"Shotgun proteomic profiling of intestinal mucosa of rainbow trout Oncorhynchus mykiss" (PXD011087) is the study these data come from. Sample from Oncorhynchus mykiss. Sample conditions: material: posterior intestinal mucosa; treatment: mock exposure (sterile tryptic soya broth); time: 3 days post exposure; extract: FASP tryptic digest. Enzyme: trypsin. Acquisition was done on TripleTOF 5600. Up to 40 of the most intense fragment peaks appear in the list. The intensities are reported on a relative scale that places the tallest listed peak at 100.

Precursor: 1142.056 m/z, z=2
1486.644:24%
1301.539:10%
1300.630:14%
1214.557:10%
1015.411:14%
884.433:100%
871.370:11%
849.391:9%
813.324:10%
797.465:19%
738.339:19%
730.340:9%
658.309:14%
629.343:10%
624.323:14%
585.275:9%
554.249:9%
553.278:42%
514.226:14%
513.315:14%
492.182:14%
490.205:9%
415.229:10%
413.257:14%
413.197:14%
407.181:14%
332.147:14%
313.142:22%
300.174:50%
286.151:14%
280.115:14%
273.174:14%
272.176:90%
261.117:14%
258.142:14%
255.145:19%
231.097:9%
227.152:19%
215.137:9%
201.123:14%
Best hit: WILVGDIGESVDDPYAC[+57.0215]FVK
How sure: 90%
Modifications: carbamidomethylation on C17
Chemical formula: C105H155N23O32S
Calculated monoisotopic mass: 2282.0929 Da
Share of listed intensity explained: 46%
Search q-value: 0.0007
Observed mass: 2282.097 Da
Residues whose order the peaks leave open: W1-I2, V4-I7, G8-D13, P14-Y15, C17-K20
Fragment ions: y7+ (884.433) | a2+ (272.176) | b2+ (300.174) | y4+ (553.278) | y13+ (1486.644) | b7+ (797.465) | b3+ (413.257) | y5+ (624.323)